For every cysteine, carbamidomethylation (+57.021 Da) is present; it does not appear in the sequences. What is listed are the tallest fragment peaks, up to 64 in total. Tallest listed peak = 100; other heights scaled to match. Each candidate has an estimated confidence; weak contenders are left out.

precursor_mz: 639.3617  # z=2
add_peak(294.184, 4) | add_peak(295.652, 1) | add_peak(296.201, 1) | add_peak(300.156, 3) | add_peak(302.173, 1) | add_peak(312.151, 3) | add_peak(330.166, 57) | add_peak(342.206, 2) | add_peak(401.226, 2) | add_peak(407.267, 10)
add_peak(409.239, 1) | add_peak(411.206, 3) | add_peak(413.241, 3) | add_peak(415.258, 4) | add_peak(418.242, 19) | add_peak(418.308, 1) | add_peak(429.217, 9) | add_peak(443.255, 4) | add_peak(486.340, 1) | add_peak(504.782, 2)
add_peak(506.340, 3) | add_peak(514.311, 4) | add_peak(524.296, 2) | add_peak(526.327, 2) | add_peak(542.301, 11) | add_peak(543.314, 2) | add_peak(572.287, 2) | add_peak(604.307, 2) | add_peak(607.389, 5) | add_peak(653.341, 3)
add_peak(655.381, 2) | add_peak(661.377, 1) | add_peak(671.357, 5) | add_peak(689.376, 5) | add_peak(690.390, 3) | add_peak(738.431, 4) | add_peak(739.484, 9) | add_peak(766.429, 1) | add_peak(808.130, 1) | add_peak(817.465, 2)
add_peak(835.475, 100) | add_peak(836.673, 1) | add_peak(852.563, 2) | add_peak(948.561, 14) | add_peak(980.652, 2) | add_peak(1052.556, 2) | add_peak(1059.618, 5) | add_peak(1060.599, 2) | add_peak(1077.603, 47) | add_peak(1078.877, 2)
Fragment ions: y7 = 835.475; b3 = 330.166; y9 = 1077.603; y7 2+ = 418.242; y8 = 948.561; int. PMTVL = 542.301; y3 = 407.267; int. PMTV = 429.217; y5 = 607.389; int. PMTVLF = 689.376; y6 = 738.431; b4 = 443.255; y2 = 294.184; a4 = 415.258; b3-H2O = 312.151; b6-H2O = 653.341; y4 = 506.340; int. VEI = 342.206; y7-H2O = 817.465; a3 = 302.173; y7-H2O 2+ = 409.239
Candidate peptides:
  TVEIPMTVLFK (confident, 99%)
PTMs: none | Elemental formula: C60H100N12O16S | Calculated mass: 1276.7101 Da | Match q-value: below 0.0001 | Protein: Lipid/polyisoprenoid-binding YceI-like domain-containing protein (MXAN_7382, Q1CVT4) | Protein positions: 135-145 | Neutral mass: 1276.709 Da | Stretches of unproven order: T1-V2, F10-K11

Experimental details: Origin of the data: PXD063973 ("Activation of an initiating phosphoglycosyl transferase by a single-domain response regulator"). Species sampled: Myxococcus xanthus DK 1622. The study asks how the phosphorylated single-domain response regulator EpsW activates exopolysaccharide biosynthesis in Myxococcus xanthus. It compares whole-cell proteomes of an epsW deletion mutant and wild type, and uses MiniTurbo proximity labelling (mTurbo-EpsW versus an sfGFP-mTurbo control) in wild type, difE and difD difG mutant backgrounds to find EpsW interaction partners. Conditions of this sample: strain: DK1622 background; material: cells. Digestion: trypsin. Spectra were acquired by HCD fragmentation; the instrument was Orbitrap Exploris 480.